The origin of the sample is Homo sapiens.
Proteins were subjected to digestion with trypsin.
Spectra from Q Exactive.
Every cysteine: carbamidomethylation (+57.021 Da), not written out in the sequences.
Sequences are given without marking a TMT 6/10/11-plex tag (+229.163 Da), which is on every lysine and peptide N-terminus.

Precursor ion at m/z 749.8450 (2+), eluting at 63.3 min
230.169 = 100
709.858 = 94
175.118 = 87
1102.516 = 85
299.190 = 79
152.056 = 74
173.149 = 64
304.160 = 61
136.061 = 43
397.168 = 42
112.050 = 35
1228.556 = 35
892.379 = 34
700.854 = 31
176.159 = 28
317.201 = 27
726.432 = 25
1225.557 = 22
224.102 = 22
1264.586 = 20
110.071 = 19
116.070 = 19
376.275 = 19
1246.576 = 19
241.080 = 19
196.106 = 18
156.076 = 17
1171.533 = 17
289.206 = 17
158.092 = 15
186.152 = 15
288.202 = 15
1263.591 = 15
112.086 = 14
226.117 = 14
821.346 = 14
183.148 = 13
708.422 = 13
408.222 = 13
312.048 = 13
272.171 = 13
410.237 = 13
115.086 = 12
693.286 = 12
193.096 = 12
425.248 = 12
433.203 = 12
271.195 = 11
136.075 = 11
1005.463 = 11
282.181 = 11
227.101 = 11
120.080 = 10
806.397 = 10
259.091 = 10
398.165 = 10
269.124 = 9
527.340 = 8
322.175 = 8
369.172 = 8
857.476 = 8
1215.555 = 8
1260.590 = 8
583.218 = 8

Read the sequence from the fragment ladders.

The precursor appears at m/z 749.8450 with charge 2+; its neutral mass is 1497.675 Da.

y ions: C-terminus first, starting mass water plus a proton (19.018):
y1 175.118: +156.100 = R
y2 304.160: +129.042 = E
y3 433.203: +129.043 = E
y5 693.286: +260.083 = a gap that could be E + M
y6 821.346: +128.060 = Q
y7 892.379: +71.033 = A
y8 1005.463: +113.084 = L/I
y9 1102.516: +97.053 = P
MH+ - last y ion: 396.17 = S(+79.97) with the terminal +229.16

b series, read from the N-terminus, starting from a proton (1.007):
b1 397.168: +396.161 = S(+79.97) with the terminal +229.16
b 806.397: +409.229 = a stretch that the mass alone does not identify

Reading, N- to C-terminus: S(ph)PLAQ[260.083]EER (unresolved stretches are given as masses). Any L could be I.

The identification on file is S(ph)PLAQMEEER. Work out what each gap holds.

ME weighs 260.083, for the gap of 260.083.
Calculated mass 1497.674 Da; observed 1497.675 Da.

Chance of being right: 99%
Fragment matches:
m/z 112.09: imm. R-NH3
m/z 158.09: y1-NH3
m/z 175.12: y1
m/z 230.17: whole tag
m/z 282.18: internal PLA
m/z 304.16: y2
m/z 369.17: a1
m/z 397.17: b1
m/z 410.24: internal PLAQ
m/z 433.20: y3
m/z 693.29: y5
m/z 700.85: parent-H3PO4++
m/z 708.42: b5-H3PO4
m/z 806.40: b5
m/z 821.35: y6
m/z 892.38: y7
m/z 1005.46: y8
m/z 1102.52: y9